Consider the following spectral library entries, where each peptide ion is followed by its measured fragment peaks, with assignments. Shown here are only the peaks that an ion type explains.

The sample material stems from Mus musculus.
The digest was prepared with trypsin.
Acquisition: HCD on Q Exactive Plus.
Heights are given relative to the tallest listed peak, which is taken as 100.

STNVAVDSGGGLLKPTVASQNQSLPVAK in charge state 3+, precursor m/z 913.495
189.086 = 11 (b2)
197.128 = 7 (int PV)
214.118 = 13 (int NV)
216.098 = 8 (int TN)
218.150 = 18 (y2)
242.186 = 7 (int LK)
268.165 = 8 (int PVA)
275.134 = 7 (a3)
285.118 = 20 (b3-H2O)
285.154 = 19 (int NVA)
303.129 = 48 (b3)
374.204 = 27 (a4)
384.185 = 8 (b4-H2O)
402.199 = 34 (b4)
414.271 = 100 (y4)
455.224 = 13 (b5-H2O)
456.205 = 11 (b5-NH3)
473.236 = 28 (b5)
527.353 = 9 (y5)
555.277 = 7 (b6-NH3)
572.304 = 14 (b6)
614.385 = 14 (y6)
720.394 = 6 (y14^2+)
784.437 = 11 (y15^2+)
856.493 = 12 (y8)
983.054 = 6 (y20^2+)
983.561 = 9 (y20^2+ isotope)
984.539 = 6 (y9)
1026.565 = 20 (y21^2+)
1071.580 = 20 (y10)
1084.091 = 30 (y22^2+)
1133.628 = 23 (y23^2+)
1142.620 = 18 (y11)
1154.608 = 8 (b24-NH3^2+)
1169.146 = 39 (y24^2+)
1169.643 = 68 (y24^2+ isotope)
1218.656 = 6 (y25^2+)
1241.674 = 5 (y12)
1422.765 = 9 (y14-NH3)
1439.783 = 80 (y14)
1567.878 = 12 (y15)
Confidence: 0.99

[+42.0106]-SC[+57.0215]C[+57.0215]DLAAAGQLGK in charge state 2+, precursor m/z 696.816
101.071 = 17 (imm. Q)
102.055 = 16 (a1)
129.102 = 65 (y1-H2O)
130.086 = 15 (y1-NH3)
133.043 = 51 (imm. C(cam))
147.112 = 27 (y1)
204.134 = 57 (y2)
257.123 = 18 (int AGQ)
272.068 = 77 (b2-H2O)
317.218 = 61 (y3)
389.147 = 23 (int C[+57.0215]DL)
436.095 = 87 (int C[+57.0215]C[+57.0215]D)
502.299 = 67 (y5)
547.128 = 43 (b4-H2O)
565.137 = 42 (b4)
573.336 = 60 (y6)
644.372 = 97 (y7)
678.218 = 25 (b5)
715.409 = 100 (y8)
749.260 = 21 (b6)
828.495 = 34 (y9)
943.525 = 37 (y10)
1103.560 = 23 (y11)
Confidence: 0.99

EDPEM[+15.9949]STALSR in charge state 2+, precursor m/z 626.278
102.055 = 6 (a1)
175.119 = 32 (y1)
185.091 = 6 (int DP-CO)
199.108 = 28 (int PE-CO)
201.123 = 6 (int LS)
213.086 = 7 (int DP)
217.082 = 4 (a2)
227.102 = 36 (int PE)
245.077 = 11 (b2)
262.151 = 12 (y2)
324.118 = 6 (b3-H2O)
374.137 = 16 (int PEM[+15.9949])
375.235 = 13 (y3)
446.272 = 18 (y4)
461.172 = 4 (int PEM[+15.9949]S)
472.243 = 27 (y9-CH4SO^2+)
495.243 = 15 (y9-H2O^2+)
504.245 = 100 (y9^2+)
547.319 = 21 (y5)
634.351 = 53 (y6)
717.389 = 26 (y7-CH4SO)
781.384 = 43 (y7)
846.428 = 22 (y8-CH4SO)
910.428 = 21 (y8)
943.482 = 17 (y9-CH4SO)
Confidence: 0.99